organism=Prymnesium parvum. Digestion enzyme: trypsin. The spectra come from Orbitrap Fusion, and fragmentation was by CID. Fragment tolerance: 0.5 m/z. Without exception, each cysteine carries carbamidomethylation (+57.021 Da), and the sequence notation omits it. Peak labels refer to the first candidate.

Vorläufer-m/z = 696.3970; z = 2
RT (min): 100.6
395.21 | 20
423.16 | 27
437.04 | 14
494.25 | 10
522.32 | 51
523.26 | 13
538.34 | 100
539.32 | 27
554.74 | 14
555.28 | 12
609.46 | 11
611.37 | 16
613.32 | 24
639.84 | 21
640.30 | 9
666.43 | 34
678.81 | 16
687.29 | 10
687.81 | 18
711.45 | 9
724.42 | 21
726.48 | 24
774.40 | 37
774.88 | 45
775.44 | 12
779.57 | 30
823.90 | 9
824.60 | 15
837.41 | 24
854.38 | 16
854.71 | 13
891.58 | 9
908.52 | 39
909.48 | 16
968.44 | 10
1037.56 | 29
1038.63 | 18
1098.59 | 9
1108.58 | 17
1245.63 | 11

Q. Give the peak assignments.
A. 538.34 y4; 666.43 y5; 779.57 y6; 908.52 y7; 1037.56 y8; 1108.58 y9; 554.74 y9²⁺; 611.37 y10²⁺; 639.84 y11²⁺; 613.32 b6; 726.48 b7; 854.38 b8; 1098.59 b10; 1245.63 b11; 423.16 y3-H2O; 837.41 b8-NH3; 687.29 p-H2O²⁺; 539.32 y4 iso1; 909.48 y7 iso1; 1038.63 y8 iso1

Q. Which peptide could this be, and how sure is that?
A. IGLAEELKPFFK
Match confidence: confident
Not ruled out: none close